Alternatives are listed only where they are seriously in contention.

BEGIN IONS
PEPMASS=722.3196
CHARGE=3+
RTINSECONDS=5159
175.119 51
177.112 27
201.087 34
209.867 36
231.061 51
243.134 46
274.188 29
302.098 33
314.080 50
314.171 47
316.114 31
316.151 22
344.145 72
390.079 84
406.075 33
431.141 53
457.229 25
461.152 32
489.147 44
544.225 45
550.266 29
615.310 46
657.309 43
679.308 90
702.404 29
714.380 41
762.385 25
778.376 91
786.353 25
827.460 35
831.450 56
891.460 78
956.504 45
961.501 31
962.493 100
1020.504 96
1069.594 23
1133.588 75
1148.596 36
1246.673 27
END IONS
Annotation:
y1+ 175.12
y2+ 274.19
y4+ 550.27
y5+ 679.31
y6+ 778.38
y7+ 891.46
y8+ 1020.50
y9+ 1133.59
y10+ 1246.67
b3+ 390.08
b4+ 489.15
y5-CH4SO+ 615.31
y6-CH4SO+ 714.38
y7-CH4SO+ 827.46
y8-CH4SO+ 956.50
y9-CH4SO+ 1069.59
a4+ 461.15
internal-DDA 302.10
internal-AEL 314.17
internal-DAE 316.11
internal-DDAE 431.14
Peptide candidates:
1) C[+39.9949]DMVDDAELLELVEM[+15.9949]EVR | 70%
Measured neutral mass: 2163.937 Da

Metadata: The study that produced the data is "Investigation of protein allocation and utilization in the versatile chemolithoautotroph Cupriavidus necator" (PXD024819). Sampled organism(s): Cupriavidus necator H16. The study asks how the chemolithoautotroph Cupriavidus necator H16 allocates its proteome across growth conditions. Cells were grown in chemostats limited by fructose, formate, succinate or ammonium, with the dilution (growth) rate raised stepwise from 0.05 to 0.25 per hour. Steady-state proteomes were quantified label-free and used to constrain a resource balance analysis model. The sample: strain: H16 (DSM 428); genome: GCA_000009285.2; material: whole cells; setting: chemostat steady state; medium: minimal medium, ammonium limitation (fructose carbon source); dilution rate: 0.25 per hour. Digestion was done with trypsin. Run on Q Exactive HF, fragmented with HCD.